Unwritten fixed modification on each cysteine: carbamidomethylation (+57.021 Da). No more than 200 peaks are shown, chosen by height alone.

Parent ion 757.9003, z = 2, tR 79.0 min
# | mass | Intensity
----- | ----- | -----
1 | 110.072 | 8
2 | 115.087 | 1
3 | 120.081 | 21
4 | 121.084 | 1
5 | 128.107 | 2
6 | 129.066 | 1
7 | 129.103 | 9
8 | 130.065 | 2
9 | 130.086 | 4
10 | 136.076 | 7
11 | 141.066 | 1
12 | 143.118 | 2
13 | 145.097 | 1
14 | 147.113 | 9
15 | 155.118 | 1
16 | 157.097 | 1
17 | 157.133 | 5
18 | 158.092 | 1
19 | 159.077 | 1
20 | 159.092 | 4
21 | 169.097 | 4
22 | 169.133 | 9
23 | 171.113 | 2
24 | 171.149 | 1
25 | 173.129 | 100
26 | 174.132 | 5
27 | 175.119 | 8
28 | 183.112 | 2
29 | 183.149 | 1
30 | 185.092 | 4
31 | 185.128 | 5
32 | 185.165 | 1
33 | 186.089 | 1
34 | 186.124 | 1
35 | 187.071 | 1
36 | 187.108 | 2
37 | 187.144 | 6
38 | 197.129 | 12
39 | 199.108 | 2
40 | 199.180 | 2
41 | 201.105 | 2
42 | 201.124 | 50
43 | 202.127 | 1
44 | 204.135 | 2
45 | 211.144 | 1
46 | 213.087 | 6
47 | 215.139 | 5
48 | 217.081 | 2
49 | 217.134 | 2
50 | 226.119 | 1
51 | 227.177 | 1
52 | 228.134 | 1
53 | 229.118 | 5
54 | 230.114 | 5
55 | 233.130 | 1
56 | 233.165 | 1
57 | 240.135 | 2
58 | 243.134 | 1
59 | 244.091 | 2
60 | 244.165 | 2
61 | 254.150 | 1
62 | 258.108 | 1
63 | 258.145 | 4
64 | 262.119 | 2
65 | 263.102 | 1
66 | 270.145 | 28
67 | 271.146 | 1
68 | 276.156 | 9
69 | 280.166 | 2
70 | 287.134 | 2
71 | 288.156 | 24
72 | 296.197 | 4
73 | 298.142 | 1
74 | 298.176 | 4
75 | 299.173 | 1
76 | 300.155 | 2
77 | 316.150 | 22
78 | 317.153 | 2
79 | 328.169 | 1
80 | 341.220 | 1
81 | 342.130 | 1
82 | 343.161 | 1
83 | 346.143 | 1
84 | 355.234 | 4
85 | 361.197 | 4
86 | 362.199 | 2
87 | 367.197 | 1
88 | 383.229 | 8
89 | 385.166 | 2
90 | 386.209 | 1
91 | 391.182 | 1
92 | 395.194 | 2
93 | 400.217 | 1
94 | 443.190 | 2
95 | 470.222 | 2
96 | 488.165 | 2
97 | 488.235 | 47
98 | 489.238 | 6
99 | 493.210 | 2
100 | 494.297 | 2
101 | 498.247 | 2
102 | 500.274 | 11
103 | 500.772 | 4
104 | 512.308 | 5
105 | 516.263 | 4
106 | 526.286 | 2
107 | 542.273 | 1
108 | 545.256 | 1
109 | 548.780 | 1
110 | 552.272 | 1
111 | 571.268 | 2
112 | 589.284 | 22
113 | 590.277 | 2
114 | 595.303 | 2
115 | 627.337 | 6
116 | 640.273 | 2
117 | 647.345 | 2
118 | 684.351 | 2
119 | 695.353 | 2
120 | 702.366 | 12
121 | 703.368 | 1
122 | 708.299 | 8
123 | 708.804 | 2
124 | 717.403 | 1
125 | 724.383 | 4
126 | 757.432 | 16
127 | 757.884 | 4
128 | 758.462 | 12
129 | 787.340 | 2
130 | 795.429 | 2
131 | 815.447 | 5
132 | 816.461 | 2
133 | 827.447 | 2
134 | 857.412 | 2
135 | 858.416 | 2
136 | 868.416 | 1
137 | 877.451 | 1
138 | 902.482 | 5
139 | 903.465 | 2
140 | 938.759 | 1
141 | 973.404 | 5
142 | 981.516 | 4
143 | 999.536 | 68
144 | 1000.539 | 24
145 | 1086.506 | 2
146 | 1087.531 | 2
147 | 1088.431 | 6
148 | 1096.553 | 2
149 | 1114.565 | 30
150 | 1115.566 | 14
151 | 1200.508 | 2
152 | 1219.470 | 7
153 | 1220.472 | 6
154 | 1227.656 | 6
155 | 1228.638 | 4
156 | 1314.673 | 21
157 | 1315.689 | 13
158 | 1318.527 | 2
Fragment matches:
129.103: y1-H2O
130.086: y1-NH3
147.113: y1
157.097: int(PS-CO)
171.113: int(TP-CO)
173.129: a2
174.132: a2 13C
183.112: b2-H2O
185.092: int(PS)
187.144: int(LT-CO)
197.129: int(LT-H2O)
199.108: int(TP)
199.180: int(LL-CO)
201.124: b2
202.127: b2 13C
213.087: int(DP)
215.139: int(LT)
227.177: int(LL)
229.118: int(ID)
258.145: y2-H2O
270.145: b3-H2O
271.146: b3-H2O 13C
276.156: y2
280.166: int(PSL-H2O)
288.156: b3
298.142: int(SID-H2O)
298.176: int(PSL)
316.150: int(SID)
317.153: int(SID) 13C
342.130: int(PDE)
383.229: b4-H2O
391.182: y3
470.222: y4-H2O
488.235: y4
489.238: y4 13C
500.274: y9^2
500.772: y9^2 13C
512.308: int(PSLLT)
516.263: b5
548.780: y10-H2O^2
571.268: y5-H2O
589.284: y5
595.303: b6-H2O
684.351: y6-H2O
702.366: y6
703.368: y6 13C
795.429: b8-H2O
815.447: y7
902.482: y8
981.516: y9-H2O
999.536: y9
1000.539: y9 13C
1096.553: y10-H2O
1114.565: y10
1115.566: y10 13C
1227.656: y11
1314.673: y12
Proposed peptides: {"SISIDPSLLTPDEK": "almost certain, 99%"}
Calculated mass: 1513.7876 Da | Error: -1.0 ppm | Matched intensity: 68% | Source protein: Nucleoid-associated protein F7D13_14305 (F7D13_14305, A0ABX6EMT7) | Protein positions: 50-63 | Precursor neutral mass: 1513.786 Da | Order taken from the database: S1-I2

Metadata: Derived from Methylocystis hydrogenophila. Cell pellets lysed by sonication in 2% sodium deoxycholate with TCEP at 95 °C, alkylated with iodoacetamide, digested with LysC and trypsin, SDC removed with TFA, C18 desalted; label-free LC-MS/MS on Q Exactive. Recorded for this sample: strain: SC2; material: cells. Digestion of the proteins employed trypsin. Source instrument: Q Exactive.